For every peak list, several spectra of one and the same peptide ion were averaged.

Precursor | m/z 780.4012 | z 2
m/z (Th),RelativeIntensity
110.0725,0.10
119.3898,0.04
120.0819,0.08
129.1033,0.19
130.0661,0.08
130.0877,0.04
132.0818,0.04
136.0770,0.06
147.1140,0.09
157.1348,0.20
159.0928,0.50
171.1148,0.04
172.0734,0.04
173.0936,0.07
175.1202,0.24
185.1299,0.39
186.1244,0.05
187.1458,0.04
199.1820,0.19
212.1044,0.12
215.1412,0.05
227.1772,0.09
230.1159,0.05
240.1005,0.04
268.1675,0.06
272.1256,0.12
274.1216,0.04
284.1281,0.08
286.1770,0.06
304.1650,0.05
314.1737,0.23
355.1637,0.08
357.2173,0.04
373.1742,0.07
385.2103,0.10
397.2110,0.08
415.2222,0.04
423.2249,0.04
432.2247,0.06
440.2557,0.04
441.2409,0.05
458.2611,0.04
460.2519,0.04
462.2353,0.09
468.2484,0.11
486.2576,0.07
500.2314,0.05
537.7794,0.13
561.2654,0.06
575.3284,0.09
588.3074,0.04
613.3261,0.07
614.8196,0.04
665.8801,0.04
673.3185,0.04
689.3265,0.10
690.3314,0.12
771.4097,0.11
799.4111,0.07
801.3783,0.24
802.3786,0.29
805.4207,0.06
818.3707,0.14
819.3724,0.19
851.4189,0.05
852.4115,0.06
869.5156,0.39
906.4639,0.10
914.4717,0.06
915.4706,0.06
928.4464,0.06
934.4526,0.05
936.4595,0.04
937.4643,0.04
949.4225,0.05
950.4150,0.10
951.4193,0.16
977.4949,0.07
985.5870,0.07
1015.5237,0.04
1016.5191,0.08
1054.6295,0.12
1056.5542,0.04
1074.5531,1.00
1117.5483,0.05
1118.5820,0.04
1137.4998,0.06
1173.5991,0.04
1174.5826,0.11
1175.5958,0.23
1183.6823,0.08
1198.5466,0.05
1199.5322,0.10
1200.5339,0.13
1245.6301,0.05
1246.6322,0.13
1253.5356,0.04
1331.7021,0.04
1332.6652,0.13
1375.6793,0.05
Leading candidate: LAEATPATTELWEK
Conf.: 99%
Mods: none; Backbone bonds with an ion: 10 of 13; Species: Escherichia coli; Stretches of unproven order: L1-A2, T9-E10, W12-E13
Peak assignments: 1074.5531 -> y9, 159.0928 -> immonium W, 185.1299 -> b2, 314.1737 -> b3, 1175.5958 -> y10, 157.1348 -> a2, 129.1033 -> y1-18, 1246.6322 -> y11, 537.7794 -> y9^2, 272.1256 -> internal AEA, 468.2484 -> b5-18, 771.4097 -> prec-18^2, 906.4639 -> y7, 385.2103 -> b4, 575.3284 -> y4, 462.2353 -> y3, 147.1140 -> y1, 977.4949 -> y8, 613.3261 -> internal PATTEL, 486.2576 -> b5, 373.1742 -> internal AEAT, 286.1770 -> a3, 805.4207 -> y6, 1375.6793 -> y12, 500.2314 -> internal PATTE, 458.2611 -> a5, 357.2173 -> a4, 1056.5542 -> y9-18, 614.8196 -> y11-18^2, 130.0877 -> y1-17, 588.3074 -> y10^2

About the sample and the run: Taxon: Escherichia coli. Fragmentation was carried out by HCD.